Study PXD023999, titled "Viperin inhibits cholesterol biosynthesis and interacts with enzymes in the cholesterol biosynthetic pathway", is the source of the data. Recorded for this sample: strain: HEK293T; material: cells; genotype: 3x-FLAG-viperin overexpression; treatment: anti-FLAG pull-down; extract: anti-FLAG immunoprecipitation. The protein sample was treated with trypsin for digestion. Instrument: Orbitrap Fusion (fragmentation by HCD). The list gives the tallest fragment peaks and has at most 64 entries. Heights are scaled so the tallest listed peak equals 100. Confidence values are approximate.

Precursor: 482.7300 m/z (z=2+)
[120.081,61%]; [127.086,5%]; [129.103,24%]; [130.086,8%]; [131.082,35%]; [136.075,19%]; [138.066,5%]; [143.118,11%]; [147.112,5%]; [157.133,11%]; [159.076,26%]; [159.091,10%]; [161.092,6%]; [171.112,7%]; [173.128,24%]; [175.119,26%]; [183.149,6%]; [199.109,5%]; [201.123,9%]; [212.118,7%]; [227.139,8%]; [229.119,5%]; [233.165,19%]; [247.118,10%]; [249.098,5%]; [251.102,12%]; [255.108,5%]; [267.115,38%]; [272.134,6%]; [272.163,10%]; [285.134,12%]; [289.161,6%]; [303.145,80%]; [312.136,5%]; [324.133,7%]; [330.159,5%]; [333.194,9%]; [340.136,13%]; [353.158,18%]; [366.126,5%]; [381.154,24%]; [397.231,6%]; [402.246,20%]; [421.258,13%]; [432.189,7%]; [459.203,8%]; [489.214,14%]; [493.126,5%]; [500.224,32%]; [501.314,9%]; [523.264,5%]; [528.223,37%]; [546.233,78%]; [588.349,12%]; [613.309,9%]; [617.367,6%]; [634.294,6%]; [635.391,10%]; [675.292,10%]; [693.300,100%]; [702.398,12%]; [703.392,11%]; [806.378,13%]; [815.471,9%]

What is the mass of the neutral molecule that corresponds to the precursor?
963.445 Da, i.e. (m/z − 1.00728) × 2.

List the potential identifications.
* GTLC(+57.02)AEGTR (prob. 95%)

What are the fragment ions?
693.300 -> y6, 131.082 -> a2, 159.076 -> b2, 175.119 -> y1, 806.378 -> y7, 272.163 -> b3, 675.292 -> y6-H2O, 333.194 -> y3, 432.189 -> b4

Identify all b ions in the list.
b2, b3 and b4.